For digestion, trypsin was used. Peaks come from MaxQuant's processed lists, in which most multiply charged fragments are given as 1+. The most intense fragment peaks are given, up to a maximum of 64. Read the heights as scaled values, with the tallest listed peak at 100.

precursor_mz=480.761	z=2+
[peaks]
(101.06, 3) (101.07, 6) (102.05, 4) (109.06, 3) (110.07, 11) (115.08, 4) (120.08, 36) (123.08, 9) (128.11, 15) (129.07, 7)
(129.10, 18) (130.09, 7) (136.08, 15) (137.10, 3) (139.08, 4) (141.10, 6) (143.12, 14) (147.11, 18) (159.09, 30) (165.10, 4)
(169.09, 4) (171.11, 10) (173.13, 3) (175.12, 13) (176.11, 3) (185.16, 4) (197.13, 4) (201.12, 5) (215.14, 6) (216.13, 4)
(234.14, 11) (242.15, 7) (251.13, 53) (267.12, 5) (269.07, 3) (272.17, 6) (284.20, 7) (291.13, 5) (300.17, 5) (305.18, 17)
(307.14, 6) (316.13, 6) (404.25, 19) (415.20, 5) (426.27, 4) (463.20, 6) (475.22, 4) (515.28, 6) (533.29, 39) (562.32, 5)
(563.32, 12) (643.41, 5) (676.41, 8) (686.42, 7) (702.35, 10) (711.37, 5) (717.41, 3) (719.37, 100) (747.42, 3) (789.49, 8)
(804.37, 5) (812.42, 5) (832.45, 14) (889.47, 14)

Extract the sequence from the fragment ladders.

Precursor m/z 480.761, charge 2+, neutral mass 959.507 Da.

y series | from C-terminus | start H2O + H+ (19.018):
y1 147.11: +128.09 = K
y2 234.14: +87.03 = S
y3 305.18: +71.04 = A
y4 404.25: +99.07 = V
y5 533.29: +129.04 = E
y6 719.37: +186.08 = W
y7 832.45: +113.08 = L/I
y8 889.47: +57.02 = G
Beyond the last y ion, up to the whole peptide (MH+): 71.04 = A

b ions: N-terminus first, starting mass one proton (1.007):
b? 129.07: +128.06 = perhaps Q, or A + G (order unknown)
b? 242.15: +113.08 = L/I

The matched peptide is AGLWEVASK, calculated mass 959.508 Da. The ladders do not distinguish L from I.

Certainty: secure, 99%
Fragment matches: 101.07 a2 | 102.05 Imm-E | 129.07 b2 | 129.10 y1-H2O | 130.09 y1-NH3 | 143.12 int. GL-CO | 147.11 y1 | 159.09 Imm-W | 171.11 int. GL | 216.13 y2-H2O | 234.14 y2 | 242.15 b3 | 272.17 int. LW-CO | 300.17 int. LW | 305.18 y3 | 316.13 int. WE | 404.25 y4 | 415.20 int. WEV | 515.28 y5-H2O | 533.29 y5 | 702.35 y6-NH3 | 719.37 y6 | 832.45 y7 | 889.47 y8